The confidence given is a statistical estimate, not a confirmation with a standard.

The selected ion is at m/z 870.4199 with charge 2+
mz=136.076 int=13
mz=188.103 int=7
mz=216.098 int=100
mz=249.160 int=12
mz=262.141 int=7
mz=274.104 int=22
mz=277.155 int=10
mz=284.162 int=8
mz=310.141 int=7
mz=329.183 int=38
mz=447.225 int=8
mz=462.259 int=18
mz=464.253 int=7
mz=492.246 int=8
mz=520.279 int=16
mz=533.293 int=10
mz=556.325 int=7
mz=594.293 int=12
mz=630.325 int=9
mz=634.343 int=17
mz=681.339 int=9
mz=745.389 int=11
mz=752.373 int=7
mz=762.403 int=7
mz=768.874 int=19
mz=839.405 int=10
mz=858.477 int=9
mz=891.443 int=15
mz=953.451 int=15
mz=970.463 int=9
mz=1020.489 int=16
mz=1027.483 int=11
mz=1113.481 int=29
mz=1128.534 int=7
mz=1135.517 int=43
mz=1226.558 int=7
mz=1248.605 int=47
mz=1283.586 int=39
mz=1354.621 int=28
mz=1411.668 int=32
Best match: TNIYLDEEQTASLDK (very high, 99%)
Monoisotopic mass: 1738.8261 Da
Explained intensity: 58%
Bond coverage: 11 of 14
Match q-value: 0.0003
Organism: Mycobacterium tuberculosis
Order not shown by the fragments: T1-N2, S12-L13, D14-K15
Matched peaks: Imm-Y at 136.076, a2 at 188.103, b2 at 216.098, internal IY-CO at 249.160, y2 at 262.141, internal IY at 277.155, b3 at 329.183, y4 at 462.259, a4 at 464.253, b4 at 492.246, y5 at 533.293, y6 at 634.343, y7 at 762.403, y8 at 891.443, y9 at 1020.489, y10 at 1135.517, y11 at 1248.605, y12 at 1411.668
Probably mixed in: SDAIAGLC[Carbamidomethyl]NSAGFGTSGR (2+, m/z 870.90): b3 at 274.104, y7 at 681.339, y8 at 752.373, y9 at 839.405, y10 at 953.451, y11 at 1113.481, y12 at 1226.558, y13 at 1283.586, y14 at 1354.621

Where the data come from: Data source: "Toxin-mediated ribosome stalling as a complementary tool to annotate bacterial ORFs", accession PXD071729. Derived from Mycobacterium tuberculosis H37Rv. For digestion, trypsin was used. The mass spectrometer was Orbitrap Eclipse.